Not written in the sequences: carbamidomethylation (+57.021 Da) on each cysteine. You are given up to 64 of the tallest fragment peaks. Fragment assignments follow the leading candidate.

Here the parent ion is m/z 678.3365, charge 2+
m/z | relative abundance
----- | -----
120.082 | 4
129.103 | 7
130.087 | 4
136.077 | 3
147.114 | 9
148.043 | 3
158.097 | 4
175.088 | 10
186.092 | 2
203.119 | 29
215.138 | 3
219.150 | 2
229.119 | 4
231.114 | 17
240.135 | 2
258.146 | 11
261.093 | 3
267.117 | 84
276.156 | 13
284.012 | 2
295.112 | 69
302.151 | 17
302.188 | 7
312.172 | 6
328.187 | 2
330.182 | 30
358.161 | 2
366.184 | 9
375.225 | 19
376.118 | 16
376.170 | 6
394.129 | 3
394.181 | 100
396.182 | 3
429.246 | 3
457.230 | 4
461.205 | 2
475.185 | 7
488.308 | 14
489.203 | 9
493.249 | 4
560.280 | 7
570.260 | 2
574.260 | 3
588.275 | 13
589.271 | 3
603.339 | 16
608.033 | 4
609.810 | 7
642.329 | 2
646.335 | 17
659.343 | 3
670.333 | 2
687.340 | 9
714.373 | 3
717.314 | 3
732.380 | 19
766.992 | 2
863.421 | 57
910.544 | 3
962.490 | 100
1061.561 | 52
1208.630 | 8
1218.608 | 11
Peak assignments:
120.082 → imm. F
129.103 → y1-H2O
130.087 → y1-NH3
147.114 → y1
229.119 → DL internal
231.114 → b2-CH4SO
258.146 → y2-H2O
261.093 → ME internal
267.117 → a2
276.156 → y2
295.112 → b2
328.187 → DLV internal
330.182 → b3-CH4SO
358.161 → EDL internal
366.184 → a3
375.225 → y3
376.118 → MED internal
376.170 → b3-H2O
394.181 → b3
457.230 → EDLV internal
475.185 → VMED internal
488.308 → y4
489.203 → MEDL internal
493.249 → b4
603.339 → y5
646.335 → parent-CH4SO++
714.373 → y6-H2O
732.380 → y6
863.421 → y7
962.490 → y8
1061.561 → y9
1208.630 → y10
Leading candidate: M[Oxidation]FVVMEDLVEK [confident, 99%]
Chemical formula: C60H98N12O19S2; Monoisotopic mass: 1354.6513 Da; Precursor error: +5.3 ppm; Explained intensity: 80%; Organism: Homo sapiens; Order taken from the database: none

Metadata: The specimen is from Homo sapiens. How were the ions fragmented? By HCD.